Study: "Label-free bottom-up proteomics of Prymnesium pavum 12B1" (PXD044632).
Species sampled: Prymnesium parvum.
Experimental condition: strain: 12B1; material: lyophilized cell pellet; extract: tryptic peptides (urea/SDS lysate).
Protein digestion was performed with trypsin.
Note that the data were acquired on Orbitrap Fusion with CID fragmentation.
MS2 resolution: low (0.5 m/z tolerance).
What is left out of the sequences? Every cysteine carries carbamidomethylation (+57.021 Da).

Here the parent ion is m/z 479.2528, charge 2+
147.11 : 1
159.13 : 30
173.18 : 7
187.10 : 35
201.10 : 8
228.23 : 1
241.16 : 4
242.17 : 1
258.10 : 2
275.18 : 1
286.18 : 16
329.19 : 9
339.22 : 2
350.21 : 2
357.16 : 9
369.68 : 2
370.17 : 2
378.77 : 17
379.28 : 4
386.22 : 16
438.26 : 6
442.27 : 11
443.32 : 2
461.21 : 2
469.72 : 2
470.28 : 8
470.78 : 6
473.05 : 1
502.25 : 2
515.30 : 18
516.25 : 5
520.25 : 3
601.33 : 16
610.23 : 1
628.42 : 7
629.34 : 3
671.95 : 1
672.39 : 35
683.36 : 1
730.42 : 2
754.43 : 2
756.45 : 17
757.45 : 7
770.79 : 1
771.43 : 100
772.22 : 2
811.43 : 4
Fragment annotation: 147.11 [y1 +K], 275.18 [y2 +Q], 438.26 [y3 +Y], 601.33 [y4 +Y], 672.39 [y5 +A], 771.43 [y6 +V], 386.22 [y6++], 187.10 [b2 +SV], 286.18 [b3 +V], 357.16 [b4 +A], 520.25 [b5 +Y], 683.36 [b6 +Y], 811.43 [b7 +Q], 754.43 [y6-NH3], 339.22 [b4-H2O], 502.25 [b5-H2O], 159.13 [a2], 329.19 [a4], 470.28 [parent-H2O++]
Call: SVVAYYQK
Confidence in the match: very strong, 99%
PTMs: none | Formula: C45H68N10O13 | Monoisotopic mass: 956.4967 Da | Bond coverage: 6 of 7 | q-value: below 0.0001 | Protein: 40S ribosomal protein S16 (AB1Y20_002025, A0AB34J7Y0) | Stretches of unproven order: S1-V2